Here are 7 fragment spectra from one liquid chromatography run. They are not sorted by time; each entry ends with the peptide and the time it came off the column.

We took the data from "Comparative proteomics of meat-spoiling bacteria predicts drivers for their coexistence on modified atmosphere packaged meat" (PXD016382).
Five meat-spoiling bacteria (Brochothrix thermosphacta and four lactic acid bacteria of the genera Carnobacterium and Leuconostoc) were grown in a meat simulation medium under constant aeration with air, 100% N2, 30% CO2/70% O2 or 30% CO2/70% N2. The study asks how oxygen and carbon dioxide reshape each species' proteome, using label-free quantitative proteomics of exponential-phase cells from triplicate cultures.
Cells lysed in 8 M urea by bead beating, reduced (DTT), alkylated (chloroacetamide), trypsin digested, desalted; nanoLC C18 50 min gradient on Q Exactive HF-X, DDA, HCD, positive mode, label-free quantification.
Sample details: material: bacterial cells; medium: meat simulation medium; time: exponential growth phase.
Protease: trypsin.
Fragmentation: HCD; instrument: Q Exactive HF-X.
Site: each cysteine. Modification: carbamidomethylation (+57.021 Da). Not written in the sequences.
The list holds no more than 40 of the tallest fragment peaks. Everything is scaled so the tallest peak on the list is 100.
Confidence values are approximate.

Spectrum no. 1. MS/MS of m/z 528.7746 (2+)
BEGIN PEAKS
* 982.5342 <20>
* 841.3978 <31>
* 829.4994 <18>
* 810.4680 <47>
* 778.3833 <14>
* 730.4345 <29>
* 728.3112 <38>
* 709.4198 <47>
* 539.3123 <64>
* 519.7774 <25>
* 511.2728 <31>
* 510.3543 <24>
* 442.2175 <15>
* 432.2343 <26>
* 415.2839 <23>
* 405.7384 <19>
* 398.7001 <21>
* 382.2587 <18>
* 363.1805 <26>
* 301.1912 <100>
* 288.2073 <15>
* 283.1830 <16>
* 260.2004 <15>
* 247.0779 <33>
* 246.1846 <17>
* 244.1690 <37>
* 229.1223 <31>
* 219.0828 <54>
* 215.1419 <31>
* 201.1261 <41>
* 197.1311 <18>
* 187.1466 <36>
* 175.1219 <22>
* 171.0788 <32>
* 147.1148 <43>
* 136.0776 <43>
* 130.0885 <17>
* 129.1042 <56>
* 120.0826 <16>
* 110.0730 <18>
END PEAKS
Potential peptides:
1. DMTGLGGHLR (99%)
Peak annotations: y1 = 175.1219; y2 = 288.2073; y5 = 539.3123; y7 = 709.4198; y8 = 810.4680; y8^2+ = 405.7384; b2 = 247.0779; a2 = 219.0828; imm(H) = 110.0730
RT: 37.2 min

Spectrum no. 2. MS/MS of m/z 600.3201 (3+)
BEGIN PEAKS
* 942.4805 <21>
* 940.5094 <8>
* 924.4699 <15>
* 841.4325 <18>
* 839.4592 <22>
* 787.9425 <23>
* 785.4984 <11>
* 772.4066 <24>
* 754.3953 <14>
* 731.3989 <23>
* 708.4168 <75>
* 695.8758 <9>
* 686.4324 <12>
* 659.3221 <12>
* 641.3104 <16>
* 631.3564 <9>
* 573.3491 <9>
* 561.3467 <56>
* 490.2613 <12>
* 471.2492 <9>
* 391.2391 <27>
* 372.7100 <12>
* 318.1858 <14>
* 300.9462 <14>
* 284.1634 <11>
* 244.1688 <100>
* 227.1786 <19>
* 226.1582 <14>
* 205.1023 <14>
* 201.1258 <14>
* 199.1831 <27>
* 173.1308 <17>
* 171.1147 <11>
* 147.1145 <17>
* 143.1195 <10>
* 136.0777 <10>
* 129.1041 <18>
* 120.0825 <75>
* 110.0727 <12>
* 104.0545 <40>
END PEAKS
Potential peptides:
1. VAYHSTLSTMFGLFPK (99%)
Peak annotations: y1 = 147.1145; y2 = 244.1688; y3 = 391.2391; y5 = 561.3467; y6 = 708.4168; y7 = 839.4592; y8 = 940.5094; b2 = 171.1147; b6 = 659.3221; b7 = 772.4066; y1-18 = 129.1041; y2-18 = 226.1582; b6-18 = 641.3104; b7-18 = 754.3953; b8-18 = 841.4325; b9-18 = 942.4805; a2 = 143.1195; internal-LS-28 = 173.1308; internal-LS = 201.1258; internal-FGL = 318.1858; imm(M) = 104.0545; imm(H) = 110.0727; imm(F) = 120.0825; imm(Y) = 136.0777
RT: 58.6 min

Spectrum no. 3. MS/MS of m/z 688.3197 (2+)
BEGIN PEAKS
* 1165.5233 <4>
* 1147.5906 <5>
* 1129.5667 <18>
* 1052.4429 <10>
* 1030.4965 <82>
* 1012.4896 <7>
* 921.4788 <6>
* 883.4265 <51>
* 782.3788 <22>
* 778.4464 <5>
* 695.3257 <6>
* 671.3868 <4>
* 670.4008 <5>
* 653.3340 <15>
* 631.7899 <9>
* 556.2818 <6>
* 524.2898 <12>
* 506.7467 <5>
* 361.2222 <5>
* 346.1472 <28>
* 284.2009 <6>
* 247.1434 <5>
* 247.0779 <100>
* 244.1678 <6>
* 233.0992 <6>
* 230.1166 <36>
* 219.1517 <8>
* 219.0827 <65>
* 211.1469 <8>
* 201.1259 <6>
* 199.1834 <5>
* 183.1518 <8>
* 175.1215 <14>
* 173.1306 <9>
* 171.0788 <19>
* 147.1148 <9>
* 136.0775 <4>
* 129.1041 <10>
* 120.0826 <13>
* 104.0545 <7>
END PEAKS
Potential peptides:
1. DMVFTEEYSVR (90%)
Peak annotations: y1 = 175.1215; y3 = 361.2222; y4 = 524.2898; y5 = 653.3340; y6 = 782.3788; y7 = 883.4265; y8 = 1030.4965; y9 = 1129.5667; b2 = 247.0779; b3 = 346.1472; y8-18 = 1012.4896; y8-18^2+ = 506.7467; y9-18^2+ = 556.2818; a2 = 219.0827; imm(M) = 104.0545; imm(F) = 120.0826; imm(Y) = 136.0775
RT: 48.9 min

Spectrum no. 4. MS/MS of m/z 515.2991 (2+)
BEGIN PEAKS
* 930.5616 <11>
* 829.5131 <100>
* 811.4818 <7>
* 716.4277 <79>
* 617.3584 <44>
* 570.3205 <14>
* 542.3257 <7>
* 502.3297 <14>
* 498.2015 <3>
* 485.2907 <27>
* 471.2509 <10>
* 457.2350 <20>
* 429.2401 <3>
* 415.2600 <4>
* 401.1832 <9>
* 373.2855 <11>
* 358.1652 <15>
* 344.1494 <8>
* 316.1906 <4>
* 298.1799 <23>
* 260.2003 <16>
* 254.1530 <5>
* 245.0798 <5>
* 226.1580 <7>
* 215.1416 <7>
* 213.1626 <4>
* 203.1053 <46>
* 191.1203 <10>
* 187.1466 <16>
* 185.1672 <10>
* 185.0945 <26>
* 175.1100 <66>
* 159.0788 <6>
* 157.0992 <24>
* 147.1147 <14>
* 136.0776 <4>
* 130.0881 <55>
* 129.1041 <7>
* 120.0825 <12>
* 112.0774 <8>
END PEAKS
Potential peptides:
1. AFYQFLLK (95%)
Peak annotations: y1 = 147.1147; y2 = 260.2003; y3 = 373.2855; y6 = 811.4818; y1-17 = 130.0881; y5-17^2+ = 316.1906; y7-17^2+ = 471.2509; a2 = 191.1203; imm(F) = 120.0825; imm(Y) = 136.0776
RT: 56.9 min

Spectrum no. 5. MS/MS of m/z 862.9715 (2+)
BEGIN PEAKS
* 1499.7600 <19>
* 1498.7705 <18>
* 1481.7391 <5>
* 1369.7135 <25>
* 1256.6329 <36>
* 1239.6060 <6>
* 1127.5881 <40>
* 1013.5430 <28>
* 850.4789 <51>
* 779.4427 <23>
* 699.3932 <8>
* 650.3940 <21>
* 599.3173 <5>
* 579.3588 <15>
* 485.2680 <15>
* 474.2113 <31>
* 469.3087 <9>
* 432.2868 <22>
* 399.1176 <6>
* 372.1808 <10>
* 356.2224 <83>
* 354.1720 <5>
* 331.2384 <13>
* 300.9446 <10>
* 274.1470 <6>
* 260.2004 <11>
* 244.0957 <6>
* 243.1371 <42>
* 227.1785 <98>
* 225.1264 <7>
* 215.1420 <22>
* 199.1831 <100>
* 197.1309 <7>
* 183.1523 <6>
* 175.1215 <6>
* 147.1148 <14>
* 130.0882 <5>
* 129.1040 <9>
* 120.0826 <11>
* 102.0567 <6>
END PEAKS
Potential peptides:
1. ILELENYAEAFTALK (99%)
Peak annotations: y1 = 147.1148; y2 = 260.2004; y3 = 331.2384; y4 = 432.2868; y5 = 579.3588; y6 = 650.3940; y7 = 779.4427; y8 = 850.4789; y9 = 1013.5430; y10 = 1127.5881; y11 = 1256.6329; y12 = 1369.7135; y13 = 1498.7705; b2 = 227.1785; b3 = 356.2224; b4 = 469.3087; y1-18 = 129.1040; y1-17 = 130.0882; y11-17 = 1239.6060; y13-17 = 1481.7391; a2 = 199.1831; internal-LE-28 = 215.1420; internal-LE-18 = 225.1264; internal-LE = 243.1371; internal-EN = 244.0957; internal-ELE-18 = 354.1720; internal-ELE = 372.1808; internal-LELE = 485.2680; imm(E) = 102.0567; imm(F) = 120.0826
RT: 62.4 min

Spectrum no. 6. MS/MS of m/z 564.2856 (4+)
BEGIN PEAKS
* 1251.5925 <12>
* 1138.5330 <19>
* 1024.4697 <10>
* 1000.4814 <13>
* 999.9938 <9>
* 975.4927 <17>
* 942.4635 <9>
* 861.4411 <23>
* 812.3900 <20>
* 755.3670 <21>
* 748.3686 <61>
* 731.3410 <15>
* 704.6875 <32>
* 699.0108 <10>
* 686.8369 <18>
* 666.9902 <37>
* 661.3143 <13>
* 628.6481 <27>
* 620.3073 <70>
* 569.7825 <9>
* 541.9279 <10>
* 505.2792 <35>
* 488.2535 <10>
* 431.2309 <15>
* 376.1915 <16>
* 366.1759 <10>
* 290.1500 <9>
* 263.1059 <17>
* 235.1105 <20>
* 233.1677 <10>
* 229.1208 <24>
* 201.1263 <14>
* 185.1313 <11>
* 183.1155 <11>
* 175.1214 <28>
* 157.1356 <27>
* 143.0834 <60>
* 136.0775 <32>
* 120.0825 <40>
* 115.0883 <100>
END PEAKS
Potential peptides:
1. AALDFLNHSFYNLQDSKDR (99%)
Peak annotations: y1 = 175.1214; y2 = 290.1500; y4 = 505.2792; y5 = 620.3073; y6 = 748.3686; y7^2+ = 431.2309; y8 = 975.4927; y8^2+ = 488.2535; y9^2+ = 569.7825; y11^2+ = 686.8369; y12^2+ = 755.3670; y13^2+ = 812.3900; y13^3+ = 541.9279; y15^2+ = 942.4635; y15^3+ = 628.6481; y16^3+ = 666.9902; y17^3+ = 704.6875; b2 = 143.0834; y6-17 = 731.3410; y6-17^2+ = 366.1759; a2 = 115.0883; internal-AL-28 = 157.1356; internal-AL = 185.1313; internal-LD-28 = 201.1263; internal-LD = 229.1208; internal-SF = 235.1105; internal-DF = 263.1059; internal-LDF = 376.1915; imm(F) = 120.0825; imm(Y) = 136.0775
RT: 53.7 min

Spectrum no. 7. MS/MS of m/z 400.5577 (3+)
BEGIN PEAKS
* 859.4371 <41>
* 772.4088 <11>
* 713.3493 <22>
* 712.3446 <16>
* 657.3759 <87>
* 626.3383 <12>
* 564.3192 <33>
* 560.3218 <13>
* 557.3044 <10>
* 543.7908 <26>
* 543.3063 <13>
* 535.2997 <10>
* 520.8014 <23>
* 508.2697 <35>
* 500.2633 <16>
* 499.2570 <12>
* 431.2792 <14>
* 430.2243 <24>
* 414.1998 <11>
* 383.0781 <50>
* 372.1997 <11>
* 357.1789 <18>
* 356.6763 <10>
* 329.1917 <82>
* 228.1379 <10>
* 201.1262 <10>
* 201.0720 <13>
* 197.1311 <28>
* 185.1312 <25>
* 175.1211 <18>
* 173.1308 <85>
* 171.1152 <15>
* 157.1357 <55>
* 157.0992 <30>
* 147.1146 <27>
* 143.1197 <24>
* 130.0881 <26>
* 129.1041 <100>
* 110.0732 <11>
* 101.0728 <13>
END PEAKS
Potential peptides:
1. LAGVSDPEQKR (99%)
Peak annotations: y1 = 175.1211; y3 = 431.2792; y4 = 560.3218; y5 = 657.3759; y5^2+ = 329.1917; y6 = 772.4088; y7 = 859.4371; y7^2+ = 430.2243; y9^2+ = 508.2697; y10^2+ = 543.7908; b2 = 185.1312; y9-18^2+ = 499.2570; a2 = 157.1357; internal-GV-28 = 129.1041; internal-GV = 157.0992; internal-AGV = 228.1379; imm(Q) = 101.0728
RT: 27.4 min